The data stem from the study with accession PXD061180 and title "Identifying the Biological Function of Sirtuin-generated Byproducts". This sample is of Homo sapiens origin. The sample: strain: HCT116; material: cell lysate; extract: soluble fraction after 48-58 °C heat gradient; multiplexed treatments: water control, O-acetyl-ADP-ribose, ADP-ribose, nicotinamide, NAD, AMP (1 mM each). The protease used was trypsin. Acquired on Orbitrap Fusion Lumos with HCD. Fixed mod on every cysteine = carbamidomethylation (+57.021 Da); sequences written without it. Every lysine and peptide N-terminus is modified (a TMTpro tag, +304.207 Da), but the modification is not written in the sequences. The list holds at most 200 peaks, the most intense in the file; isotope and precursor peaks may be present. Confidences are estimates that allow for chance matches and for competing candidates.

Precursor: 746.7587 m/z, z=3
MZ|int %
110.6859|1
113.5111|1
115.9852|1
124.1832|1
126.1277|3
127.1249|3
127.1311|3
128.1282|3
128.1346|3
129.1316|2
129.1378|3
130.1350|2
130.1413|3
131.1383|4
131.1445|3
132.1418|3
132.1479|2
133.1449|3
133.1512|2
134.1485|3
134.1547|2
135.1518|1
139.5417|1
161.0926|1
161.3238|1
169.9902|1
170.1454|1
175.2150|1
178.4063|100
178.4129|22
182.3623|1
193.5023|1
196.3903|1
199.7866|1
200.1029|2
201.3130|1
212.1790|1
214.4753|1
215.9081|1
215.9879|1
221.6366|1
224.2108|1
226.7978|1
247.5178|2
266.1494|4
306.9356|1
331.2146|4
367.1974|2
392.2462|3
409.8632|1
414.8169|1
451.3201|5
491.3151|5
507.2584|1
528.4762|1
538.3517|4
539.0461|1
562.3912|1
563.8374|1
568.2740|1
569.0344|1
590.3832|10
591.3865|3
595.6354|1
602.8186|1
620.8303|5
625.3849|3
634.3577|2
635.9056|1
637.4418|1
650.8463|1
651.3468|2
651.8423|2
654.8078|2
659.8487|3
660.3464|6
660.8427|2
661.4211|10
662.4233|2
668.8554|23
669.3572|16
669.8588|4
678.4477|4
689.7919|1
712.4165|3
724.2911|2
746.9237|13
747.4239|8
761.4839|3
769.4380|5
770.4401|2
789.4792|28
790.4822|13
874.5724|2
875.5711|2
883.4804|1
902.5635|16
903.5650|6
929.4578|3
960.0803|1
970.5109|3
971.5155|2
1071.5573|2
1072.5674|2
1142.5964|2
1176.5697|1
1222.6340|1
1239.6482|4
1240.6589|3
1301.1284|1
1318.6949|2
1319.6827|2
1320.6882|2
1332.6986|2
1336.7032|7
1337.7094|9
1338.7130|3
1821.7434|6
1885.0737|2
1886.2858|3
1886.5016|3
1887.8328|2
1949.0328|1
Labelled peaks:
y1+ 451.3201
y2+ 538.3517
y3+ 625.3849
y4+ 712.4165
y5+ 769.4380
y6+ 883.4804
y7+ 970.5109
y8+ 1071.5573
y9+ 1142.5964
y10+ 1239.6482
y11+ 1336.7032
y11++ 668.8554
b1+ 392.2462
b2+ 491.3151
b3+ 590.3832
b4+ 661.4211
b5+ 789.4792
b6+ 902.5635
y10-NH3+ 1222.6340
y11-H2O+ 1318.6949
y11-NH3+ 1319.6827
y11-H2O++ 659.8487
y11-NH3++ 660.3464
a3+ 562.3912
a5+ 761.4839
a6+ 874.5724
PPA internal 266.1494
PPAT internal 367.1974
PPATSN internal 568.2740
reporter 126.1277
reporter 127.1249
reporter 127.1311
reporter 128.1282
reporter 128.1346
reporter 129.1316
reporter 129.1378
reporter 130.1350
reporter 130.1413
reporter 131.1383
reporter 131.1445
reporter 132.1418
reporter 132.1479
reporter 133.1449
reporter 133.1512
reporter 134.1485
reporter 134.1547
reporter 135.1518
b3+ isotope 591.3865
y11-NH3++ isotope 660.8427
b4+ isotope 662.4233
y11++ isotope 669.3572
y11++ 2nd isotope 669.8588
y5+ isotope 770.4401
b5+ isotope 790.4822
a6+ isotope 875.5711
b6+ isotope 903.5650
y7+ isotope 971.5155
y8+ isotope 1072.5674
y10+ isotope 1240.6589
y11-NH3+ isotope 1320.6882
y11+ isotope 1337.7094
y11+ 2nd isotope 1338.7130
Best match: SVVAQIPPATSNGSSSK
Estimated confidence: 0.99
Formula: C84[13C]14H166N22[15N]4O32
Calculated mass: 2237.2513 Da
Precursor mass error: +1.3 ppm
Explained intensity: 54%
Bonds covered: 16 of 16
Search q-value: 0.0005
Protein match: Serine/threonine-protein phosphatase 4 regulatory subunit 3B (PPP4R3B, Q5MIZ7)
Protein positions: 790-806
Protein's organism: Homo sapiens
Precursor neutral mass: 2237.254 Da